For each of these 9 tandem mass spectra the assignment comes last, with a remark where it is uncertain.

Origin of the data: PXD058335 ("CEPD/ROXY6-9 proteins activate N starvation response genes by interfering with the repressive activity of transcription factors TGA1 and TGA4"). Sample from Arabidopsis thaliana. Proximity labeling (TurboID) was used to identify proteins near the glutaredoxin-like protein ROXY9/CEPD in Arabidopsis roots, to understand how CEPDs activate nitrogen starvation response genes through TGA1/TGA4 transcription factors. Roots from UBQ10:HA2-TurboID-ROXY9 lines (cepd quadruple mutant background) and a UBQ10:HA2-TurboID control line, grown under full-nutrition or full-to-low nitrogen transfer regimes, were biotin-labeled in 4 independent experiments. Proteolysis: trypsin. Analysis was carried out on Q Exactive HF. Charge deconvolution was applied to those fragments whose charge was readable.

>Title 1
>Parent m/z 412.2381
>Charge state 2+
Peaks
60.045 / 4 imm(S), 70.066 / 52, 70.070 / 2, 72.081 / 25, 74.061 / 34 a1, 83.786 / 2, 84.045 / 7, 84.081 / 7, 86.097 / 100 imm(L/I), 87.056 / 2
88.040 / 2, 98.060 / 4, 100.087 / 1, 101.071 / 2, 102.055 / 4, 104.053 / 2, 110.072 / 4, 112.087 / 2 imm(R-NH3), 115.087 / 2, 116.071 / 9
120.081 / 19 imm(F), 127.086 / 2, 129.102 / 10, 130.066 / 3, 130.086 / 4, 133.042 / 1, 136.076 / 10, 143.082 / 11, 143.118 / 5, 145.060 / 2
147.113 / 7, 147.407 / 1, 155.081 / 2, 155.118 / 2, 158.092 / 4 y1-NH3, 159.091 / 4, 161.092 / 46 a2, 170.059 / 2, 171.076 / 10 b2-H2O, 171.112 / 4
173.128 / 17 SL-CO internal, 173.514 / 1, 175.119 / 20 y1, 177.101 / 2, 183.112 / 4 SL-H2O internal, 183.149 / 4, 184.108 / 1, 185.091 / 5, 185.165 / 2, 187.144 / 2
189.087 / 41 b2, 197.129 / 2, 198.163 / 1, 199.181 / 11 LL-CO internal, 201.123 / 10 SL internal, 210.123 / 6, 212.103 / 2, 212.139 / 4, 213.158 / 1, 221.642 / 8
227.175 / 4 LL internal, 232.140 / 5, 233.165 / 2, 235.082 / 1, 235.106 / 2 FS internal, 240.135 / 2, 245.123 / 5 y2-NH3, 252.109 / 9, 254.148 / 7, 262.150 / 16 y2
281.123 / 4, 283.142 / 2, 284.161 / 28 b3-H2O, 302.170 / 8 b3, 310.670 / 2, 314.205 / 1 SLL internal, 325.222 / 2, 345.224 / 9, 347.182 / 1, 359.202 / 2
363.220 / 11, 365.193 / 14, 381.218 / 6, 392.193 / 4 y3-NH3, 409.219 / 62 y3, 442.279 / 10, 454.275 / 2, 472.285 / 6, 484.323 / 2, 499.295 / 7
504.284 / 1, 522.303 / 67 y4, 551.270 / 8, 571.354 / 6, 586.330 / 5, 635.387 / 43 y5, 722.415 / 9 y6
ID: TSLLFSR (very strong)
Share of listed intensity explained: 61% | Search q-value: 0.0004 | Observed mass: 822.462 Da | Stretches of unproven order: none

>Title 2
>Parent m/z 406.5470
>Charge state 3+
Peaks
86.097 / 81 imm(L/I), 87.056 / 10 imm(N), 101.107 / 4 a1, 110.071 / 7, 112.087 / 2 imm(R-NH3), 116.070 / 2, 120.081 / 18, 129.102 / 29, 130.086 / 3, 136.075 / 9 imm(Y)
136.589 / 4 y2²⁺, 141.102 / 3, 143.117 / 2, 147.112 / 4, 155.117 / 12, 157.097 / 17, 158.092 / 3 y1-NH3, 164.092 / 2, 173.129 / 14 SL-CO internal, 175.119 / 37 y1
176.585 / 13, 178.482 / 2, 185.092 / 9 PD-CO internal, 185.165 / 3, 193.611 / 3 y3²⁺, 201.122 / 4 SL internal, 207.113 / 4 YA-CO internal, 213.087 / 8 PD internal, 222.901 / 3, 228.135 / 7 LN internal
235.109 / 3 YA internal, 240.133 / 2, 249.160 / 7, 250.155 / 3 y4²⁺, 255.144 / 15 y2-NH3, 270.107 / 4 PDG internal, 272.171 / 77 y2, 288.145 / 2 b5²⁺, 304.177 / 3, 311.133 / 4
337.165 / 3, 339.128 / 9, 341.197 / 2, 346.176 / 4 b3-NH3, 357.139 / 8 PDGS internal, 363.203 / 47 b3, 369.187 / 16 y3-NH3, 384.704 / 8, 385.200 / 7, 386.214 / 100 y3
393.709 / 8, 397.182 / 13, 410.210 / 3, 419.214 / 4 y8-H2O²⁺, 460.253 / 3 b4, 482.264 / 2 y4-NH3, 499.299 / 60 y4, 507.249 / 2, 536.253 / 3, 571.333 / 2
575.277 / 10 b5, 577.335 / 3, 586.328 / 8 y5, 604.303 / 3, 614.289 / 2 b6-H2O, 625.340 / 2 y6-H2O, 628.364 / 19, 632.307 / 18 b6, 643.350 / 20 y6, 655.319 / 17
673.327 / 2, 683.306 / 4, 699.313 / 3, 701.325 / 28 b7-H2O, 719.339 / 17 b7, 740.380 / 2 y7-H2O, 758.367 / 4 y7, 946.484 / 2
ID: KYAPDGSLNPR (very strong)
Share of listed intensity explained: 72% | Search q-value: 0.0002 | Observed mass: 1216.619 Da | Stretches of unproven order: K1-A3

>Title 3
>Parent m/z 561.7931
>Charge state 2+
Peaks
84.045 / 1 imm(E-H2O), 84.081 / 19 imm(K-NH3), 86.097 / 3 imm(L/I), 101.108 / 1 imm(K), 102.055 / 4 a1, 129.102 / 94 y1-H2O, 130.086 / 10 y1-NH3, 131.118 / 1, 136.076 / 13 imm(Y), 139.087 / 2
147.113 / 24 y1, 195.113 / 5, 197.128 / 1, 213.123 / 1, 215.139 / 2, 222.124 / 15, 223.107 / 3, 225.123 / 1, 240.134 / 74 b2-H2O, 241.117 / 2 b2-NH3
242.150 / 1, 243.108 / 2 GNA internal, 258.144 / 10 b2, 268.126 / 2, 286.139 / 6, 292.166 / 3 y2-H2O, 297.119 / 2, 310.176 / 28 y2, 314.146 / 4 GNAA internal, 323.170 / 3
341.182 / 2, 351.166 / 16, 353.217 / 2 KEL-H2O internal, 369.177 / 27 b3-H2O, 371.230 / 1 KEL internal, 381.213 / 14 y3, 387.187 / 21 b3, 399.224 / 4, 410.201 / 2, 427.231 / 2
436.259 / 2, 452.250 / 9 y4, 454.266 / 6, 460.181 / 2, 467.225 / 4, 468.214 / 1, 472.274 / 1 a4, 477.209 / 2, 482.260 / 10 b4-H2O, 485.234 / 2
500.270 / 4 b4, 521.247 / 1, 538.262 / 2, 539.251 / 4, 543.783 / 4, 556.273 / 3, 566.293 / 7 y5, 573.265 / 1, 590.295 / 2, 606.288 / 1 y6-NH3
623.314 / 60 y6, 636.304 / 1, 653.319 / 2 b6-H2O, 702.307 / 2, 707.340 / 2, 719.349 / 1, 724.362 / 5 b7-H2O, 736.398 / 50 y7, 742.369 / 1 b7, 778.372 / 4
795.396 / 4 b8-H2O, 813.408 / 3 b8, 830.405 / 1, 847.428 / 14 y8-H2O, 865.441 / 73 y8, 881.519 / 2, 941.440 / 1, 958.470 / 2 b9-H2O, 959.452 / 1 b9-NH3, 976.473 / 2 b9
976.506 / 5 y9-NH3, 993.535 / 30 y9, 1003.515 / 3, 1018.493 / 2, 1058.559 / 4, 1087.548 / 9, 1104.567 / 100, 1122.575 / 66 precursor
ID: EKELGNAAYK (very strong)
Share of listed intensity explained: 75% | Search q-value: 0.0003 | Observed mass: 1121.572 Da | Stretches of unproven order: none

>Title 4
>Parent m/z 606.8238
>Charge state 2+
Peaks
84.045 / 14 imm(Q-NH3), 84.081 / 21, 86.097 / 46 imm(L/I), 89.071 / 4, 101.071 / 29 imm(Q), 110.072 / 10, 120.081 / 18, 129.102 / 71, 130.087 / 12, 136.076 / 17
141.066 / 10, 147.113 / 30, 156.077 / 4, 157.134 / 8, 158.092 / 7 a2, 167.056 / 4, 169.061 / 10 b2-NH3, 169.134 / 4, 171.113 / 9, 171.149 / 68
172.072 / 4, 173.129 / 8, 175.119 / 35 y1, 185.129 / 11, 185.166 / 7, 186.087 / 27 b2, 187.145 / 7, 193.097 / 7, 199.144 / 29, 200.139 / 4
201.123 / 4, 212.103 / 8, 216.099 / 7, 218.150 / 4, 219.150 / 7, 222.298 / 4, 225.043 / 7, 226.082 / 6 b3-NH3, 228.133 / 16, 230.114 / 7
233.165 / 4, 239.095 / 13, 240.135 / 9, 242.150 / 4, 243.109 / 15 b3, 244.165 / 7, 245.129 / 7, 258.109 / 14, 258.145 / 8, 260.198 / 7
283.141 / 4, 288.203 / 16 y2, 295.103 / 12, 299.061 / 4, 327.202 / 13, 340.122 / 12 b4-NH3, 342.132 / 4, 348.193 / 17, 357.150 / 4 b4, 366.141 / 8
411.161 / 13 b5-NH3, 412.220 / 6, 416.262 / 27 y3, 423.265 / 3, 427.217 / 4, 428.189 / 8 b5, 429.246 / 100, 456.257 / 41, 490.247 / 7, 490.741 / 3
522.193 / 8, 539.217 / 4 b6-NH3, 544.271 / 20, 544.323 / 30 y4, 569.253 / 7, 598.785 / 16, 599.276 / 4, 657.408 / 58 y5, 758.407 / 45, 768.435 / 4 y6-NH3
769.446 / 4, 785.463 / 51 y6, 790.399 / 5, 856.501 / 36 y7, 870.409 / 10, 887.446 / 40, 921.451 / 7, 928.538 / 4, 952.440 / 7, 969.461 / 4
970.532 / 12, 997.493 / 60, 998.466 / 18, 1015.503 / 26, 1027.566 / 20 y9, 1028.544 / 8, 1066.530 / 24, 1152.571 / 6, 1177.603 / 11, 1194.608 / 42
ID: ANGNAQLQQLR (very strong)
Share of listed intensity explained: 30% | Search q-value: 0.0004 | Observed mass: 1211.633 Da | Stretches of unproven order: A1-N2

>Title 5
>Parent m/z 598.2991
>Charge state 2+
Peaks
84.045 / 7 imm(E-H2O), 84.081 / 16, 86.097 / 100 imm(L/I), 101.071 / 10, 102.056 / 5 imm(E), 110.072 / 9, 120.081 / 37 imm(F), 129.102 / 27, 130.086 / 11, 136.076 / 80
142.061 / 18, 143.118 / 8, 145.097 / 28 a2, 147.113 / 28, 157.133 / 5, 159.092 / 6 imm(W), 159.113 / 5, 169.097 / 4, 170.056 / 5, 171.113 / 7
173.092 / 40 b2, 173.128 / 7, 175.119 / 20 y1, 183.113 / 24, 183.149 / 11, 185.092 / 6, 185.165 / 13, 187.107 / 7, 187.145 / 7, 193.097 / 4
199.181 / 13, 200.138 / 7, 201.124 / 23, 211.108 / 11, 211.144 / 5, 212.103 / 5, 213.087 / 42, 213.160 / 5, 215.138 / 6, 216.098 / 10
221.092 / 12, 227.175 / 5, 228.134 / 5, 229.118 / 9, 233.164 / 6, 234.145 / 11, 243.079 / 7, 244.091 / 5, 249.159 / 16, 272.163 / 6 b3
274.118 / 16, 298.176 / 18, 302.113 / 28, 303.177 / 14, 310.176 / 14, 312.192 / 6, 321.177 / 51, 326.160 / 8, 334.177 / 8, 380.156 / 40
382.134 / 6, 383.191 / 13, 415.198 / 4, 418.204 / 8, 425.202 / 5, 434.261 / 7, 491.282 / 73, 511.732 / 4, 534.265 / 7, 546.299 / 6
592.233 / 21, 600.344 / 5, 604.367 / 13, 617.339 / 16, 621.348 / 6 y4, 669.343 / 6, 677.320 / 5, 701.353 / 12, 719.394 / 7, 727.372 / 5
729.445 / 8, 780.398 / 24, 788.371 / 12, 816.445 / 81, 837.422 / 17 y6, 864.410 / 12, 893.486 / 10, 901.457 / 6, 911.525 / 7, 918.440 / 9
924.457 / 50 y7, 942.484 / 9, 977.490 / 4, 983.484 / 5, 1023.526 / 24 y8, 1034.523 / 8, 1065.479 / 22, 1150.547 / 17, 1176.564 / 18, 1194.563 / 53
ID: TAVSSEFWLR (strong)
Share of listed intensity explained: 22% | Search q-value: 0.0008 | Observed mass: 1194.584 Da | Stretches of unproven order: T1-A2, S5-E6, F7-L9

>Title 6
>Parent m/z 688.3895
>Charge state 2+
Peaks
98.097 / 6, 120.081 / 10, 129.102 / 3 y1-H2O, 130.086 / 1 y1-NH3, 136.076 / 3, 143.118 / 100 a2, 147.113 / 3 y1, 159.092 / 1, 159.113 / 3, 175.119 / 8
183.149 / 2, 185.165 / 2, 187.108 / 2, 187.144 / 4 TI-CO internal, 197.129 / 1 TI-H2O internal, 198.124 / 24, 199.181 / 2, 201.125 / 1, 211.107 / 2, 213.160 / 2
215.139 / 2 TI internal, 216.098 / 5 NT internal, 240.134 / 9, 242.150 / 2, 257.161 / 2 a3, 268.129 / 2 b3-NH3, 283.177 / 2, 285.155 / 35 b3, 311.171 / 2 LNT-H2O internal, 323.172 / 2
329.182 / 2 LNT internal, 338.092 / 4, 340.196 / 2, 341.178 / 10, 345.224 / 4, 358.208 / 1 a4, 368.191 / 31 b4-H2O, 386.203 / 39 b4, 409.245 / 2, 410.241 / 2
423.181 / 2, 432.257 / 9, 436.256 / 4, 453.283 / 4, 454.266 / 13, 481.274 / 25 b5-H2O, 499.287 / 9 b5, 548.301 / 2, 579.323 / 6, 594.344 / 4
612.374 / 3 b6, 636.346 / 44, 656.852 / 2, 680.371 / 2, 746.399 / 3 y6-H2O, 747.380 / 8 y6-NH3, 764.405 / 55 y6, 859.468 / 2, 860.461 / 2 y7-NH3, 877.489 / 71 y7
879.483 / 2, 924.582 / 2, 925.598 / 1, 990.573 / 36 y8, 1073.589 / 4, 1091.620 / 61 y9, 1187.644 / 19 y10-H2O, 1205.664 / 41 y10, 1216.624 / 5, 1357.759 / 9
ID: GLNTIIRM[Oxidation]INSK (very strong)
Share of listed intensity explained: 72% | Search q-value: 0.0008 | Observed mass: 1374.764 Da | Stretches of unproven order: G1-L2, R7-S11

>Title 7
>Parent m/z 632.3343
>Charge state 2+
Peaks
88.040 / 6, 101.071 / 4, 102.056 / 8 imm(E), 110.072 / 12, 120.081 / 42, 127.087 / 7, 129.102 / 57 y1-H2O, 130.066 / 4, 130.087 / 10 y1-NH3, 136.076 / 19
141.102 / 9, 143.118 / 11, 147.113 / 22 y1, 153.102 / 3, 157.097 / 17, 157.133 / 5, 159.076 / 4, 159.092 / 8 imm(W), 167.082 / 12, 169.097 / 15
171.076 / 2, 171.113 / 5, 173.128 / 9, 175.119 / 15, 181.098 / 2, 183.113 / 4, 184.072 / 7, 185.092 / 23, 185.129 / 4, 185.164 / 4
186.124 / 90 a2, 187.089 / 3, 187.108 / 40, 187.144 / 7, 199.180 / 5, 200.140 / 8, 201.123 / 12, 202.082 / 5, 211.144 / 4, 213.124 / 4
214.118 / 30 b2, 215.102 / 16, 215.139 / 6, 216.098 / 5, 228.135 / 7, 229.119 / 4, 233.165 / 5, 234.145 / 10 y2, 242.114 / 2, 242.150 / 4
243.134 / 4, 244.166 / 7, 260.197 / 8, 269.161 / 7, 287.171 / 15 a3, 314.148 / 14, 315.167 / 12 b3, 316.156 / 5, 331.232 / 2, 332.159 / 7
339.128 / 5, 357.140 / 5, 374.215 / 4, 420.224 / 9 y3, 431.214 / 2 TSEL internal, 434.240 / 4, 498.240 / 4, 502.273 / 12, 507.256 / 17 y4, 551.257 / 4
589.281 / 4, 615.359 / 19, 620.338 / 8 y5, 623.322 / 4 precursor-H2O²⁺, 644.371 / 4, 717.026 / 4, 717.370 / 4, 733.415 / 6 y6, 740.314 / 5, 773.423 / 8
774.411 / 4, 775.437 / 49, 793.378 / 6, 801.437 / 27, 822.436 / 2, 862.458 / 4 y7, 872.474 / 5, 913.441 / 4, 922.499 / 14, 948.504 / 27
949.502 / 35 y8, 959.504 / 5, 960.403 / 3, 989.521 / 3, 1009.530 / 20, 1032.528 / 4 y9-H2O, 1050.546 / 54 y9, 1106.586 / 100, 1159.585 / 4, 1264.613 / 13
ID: NVTSELLSWSK (very strong)
Share of listed intensity explained: 34% | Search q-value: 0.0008 | Observed mass: 1262.654 Da | Stretches of unproven order: N1-V2

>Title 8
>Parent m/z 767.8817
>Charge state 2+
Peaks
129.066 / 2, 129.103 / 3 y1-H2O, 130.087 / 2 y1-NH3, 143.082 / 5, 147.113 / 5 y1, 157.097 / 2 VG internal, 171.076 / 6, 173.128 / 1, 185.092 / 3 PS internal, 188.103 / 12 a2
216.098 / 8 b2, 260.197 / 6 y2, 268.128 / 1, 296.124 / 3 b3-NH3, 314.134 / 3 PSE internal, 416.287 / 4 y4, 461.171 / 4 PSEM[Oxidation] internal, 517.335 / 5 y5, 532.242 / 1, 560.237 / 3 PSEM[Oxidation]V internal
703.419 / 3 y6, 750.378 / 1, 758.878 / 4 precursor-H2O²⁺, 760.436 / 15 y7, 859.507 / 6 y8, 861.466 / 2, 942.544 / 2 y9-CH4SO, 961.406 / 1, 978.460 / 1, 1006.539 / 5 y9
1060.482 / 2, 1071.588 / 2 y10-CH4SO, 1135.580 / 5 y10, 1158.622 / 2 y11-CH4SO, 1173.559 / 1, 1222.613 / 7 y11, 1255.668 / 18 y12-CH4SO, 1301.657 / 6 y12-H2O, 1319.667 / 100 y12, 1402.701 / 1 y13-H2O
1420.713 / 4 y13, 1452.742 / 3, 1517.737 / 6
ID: NTPSEM[Oxidation]VGWTGVIK (very strong)
Share of listed intensity explained: 88% | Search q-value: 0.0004 | Observed mass: 1533.749 Da | Stretches of unproven order: G11-V12

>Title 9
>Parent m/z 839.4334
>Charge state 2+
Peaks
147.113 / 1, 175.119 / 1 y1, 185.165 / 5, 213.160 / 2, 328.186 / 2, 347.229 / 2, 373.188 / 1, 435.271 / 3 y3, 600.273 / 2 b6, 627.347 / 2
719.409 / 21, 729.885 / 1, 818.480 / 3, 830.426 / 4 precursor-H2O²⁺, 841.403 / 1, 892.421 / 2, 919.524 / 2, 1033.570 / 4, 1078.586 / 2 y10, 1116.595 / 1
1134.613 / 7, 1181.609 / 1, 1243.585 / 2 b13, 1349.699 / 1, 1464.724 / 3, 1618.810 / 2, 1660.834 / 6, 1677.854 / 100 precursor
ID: RPSSGDLLASSGDFLR (weak)
Observed mass: 1676.852 Da